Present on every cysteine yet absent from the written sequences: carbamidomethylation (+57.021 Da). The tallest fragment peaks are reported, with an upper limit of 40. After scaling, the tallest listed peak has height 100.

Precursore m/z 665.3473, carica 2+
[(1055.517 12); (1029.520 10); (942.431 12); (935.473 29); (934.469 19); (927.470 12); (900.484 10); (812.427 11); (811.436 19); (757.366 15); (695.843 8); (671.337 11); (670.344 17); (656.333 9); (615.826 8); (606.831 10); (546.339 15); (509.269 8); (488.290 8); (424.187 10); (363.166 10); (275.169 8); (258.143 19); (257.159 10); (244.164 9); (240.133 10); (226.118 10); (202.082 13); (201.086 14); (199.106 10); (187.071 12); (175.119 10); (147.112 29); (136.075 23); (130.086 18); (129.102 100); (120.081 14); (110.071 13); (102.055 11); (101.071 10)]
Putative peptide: GEGFKPYYIQK, probability 0.99
Mods: none
Chemical formula: C64H92N14O17
Monoisotopic mass: 1328.6765 Da
Precursor error: +2.7 ppm
Matched intensity: 52%
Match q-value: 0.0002
Ion assignments: {"101.071": "imm Q", "102.055": "imm E", "120.081": "imm F", "129.102": "y1-H2O", "130.086": "y1-NH3", "136.075": "imm Y", "147.112": "y1", "187.071": "b2", "257.159": "y2-H2O", "258.143": "y2-NH3", "275.169": "y2", "424.187": "internal-PYY", "656.333": "parent-H2O(2+)", "811.436": "y6", "942.431": "b8", "1055.517": "b9"}

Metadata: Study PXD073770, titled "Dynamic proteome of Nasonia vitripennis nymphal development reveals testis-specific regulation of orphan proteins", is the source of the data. Origin (species): Nasonia vitripennis. The digestion used trypsin. What were the spectra measured on? Q Exactive HF.